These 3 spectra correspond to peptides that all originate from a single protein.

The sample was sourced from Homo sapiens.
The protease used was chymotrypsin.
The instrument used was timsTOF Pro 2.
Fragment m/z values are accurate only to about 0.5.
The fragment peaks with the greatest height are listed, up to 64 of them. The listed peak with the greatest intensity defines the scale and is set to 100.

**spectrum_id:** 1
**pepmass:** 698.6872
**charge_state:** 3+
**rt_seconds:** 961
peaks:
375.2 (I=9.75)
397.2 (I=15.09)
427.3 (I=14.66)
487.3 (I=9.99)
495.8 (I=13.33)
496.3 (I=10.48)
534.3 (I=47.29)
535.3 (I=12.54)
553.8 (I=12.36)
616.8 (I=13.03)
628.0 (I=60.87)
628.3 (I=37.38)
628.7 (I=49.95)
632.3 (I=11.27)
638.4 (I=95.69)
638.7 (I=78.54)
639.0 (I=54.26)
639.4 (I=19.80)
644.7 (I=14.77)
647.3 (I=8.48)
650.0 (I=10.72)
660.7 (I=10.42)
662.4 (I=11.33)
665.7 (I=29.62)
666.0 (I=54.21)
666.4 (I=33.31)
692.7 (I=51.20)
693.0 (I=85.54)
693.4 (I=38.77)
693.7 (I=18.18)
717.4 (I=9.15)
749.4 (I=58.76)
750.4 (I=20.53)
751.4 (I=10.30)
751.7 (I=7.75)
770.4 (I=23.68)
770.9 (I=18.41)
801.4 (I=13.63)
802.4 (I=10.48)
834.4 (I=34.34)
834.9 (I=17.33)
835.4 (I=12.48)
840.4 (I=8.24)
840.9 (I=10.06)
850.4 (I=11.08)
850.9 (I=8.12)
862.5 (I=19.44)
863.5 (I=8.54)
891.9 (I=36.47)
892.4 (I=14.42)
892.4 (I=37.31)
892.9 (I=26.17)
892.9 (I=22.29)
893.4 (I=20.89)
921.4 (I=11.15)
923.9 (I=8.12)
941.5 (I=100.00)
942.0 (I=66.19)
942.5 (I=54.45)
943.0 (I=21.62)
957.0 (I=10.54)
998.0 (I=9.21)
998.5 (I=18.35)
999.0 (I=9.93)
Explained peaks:
y(3) +SKY 397.2
y(4) +H 534.3
y(5) +K 662.4
y(6) +S 749.4
y(7) +I 862.5
y(11)²⁺ 647.3
y(13)²⁺ +MD 770.4
y(14)²⁺ +K 834.4
y(15)²⁺ +D 891.9
y(16)²⁺ +V 941.5
y(16)³⁺ 628.0
y(17)²⁺ +L 998.0
y(17)³⁺ 666.0
b(4) 427.3
b(7) +KMD 801.4
b(11)²⁺ 616.8
b(17)²⁺ 957.0
precursor-H2O³⁺ 693.0
y(4) M+1 535.3
y(6) M+1 750.4
y(7) M+1 863.5
Ranking:
  VLVDKMDSTDQISKHSKY	very strong, 99%

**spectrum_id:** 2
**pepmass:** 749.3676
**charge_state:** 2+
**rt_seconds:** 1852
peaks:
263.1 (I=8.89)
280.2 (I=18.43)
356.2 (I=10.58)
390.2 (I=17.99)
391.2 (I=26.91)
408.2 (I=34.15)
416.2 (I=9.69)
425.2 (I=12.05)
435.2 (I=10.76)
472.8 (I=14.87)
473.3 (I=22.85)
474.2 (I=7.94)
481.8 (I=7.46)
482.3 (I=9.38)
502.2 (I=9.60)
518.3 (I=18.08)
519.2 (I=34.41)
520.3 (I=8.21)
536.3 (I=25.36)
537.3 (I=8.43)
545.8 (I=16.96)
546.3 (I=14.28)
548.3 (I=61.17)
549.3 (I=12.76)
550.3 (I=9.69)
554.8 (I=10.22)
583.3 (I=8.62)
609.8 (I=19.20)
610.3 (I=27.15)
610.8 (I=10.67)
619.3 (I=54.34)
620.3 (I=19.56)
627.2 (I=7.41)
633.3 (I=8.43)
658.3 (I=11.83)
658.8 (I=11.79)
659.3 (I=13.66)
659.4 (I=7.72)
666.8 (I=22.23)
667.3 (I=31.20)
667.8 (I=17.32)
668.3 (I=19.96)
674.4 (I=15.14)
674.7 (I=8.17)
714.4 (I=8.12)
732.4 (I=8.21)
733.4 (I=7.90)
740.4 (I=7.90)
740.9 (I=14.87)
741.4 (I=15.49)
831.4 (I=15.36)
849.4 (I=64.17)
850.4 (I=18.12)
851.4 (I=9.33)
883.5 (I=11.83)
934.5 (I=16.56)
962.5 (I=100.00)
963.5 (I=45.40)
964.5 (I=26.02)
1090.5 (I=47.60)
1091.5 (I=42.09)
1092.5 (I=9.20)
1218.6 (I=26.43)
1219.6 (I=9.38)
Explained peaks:
y(2) +NF 280.2
y(3) +Q 408.2
y(4) +Q 536.3
b(3) +RDY 435.2
b(4) +I 548.3
b(5) +A 619.3
b(7) +ET 849.4
b(8) +L 962.5
b(8)²⁺ 481.8
b(9) +Q 1090.5
b(10) +Q 1218.6
y(2)-NH3 263.1
y(3)-H2O 390.2
y(3)-NH3 391.2
y(4)-H2O 518.3
y(4)-NH3 519.2
y(6)-H2O 732.4
b(7)-H2O 831.4
a(8) 934.5
precursor-H2O²⁺ 740.4
y(4) M+1 537.3
b(4) M+1 549.3
b(5) M+1 620.3
b(7) M+1 850.4
b(8) M+1 963.5
b(10) M+1 1219.6
Ranking:
  RDYIAETLQQNF	very strong, 99%

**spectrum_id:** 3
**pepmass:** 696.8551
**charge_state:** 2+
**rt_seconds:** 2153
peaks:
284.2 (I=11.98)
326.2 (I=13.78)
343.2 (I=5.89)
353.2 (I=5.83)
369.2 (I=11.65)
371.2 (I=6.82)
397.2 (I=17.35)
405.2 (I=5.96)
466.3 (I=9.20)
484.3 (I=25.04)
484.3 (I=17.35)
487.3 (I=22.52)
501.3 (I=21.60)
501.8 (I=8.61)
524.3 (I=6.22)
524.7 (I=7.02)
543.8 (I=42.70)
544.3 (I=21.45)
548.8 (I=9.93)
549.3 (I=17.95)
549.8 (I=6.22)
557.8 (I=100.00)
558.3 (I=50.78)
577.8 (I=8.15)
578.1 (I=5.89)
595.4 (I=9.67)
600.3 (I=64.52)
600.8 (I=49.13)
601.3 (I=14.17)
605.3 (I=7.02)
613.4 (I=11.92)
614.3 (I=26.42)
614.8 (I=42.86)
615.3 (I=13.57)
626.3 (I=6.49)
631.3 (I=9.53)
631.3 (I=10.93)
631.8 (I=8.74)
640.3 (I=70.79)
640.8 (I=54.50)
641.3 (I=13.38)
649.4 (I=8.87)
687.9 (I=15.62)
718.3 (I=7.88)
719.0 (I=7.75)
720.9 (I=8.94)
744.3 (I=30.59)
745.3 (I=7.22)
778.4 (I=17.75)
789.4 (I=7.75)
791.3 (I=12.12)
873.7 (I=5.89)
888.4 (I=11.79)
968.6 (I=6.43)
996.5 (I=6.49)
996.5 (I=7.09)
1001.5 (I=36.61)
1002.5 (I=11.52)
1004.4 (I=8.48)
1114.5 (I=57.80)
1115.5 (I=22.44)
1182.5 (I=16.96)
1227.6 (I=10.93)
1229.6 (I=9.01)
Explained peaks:
y(5) 649.4
y(6) +E 778.4
y(8) +SM 996.5
y(10) +DA 1182.5
y(11)²⁺ +P 640.3
b(3) +LPD 326.2
b(4) +A 397.2
b(5) +S 484.3
b(7) +ME 744.3
b(9) +KE 1001.5
b(9)²⁺ 501.3
b(10) +L 1114.5
b(10)²⁺ 557.8
b(11) +I 1227.6
b(11)²⁺ 614.3
b(5)-H2O 466.3
a(4) 369.2
y(5)-H2O or y(11)-H2O²⁺ 631.3
precursor-H2O²⁺ 687.9
b(7) M+1 745.3
b(9) M+1 1002.5
b(10) M+1 1115.5
Ranking:
  LPDASMEKELIF	very strong, 99%

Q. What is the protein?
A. Interphotoreceptor matrix proteoglycan 2 (IMPG2, Q9BZV3).

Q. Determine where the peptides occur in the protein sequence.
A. RDYIAETLQQNF (355-366), LPDASMEKELIF (586-597), VLVDKMDSTDQISKHSKY (650-667).

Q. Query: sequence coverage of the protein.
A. 3% coverage, from 42 of 1241 residues.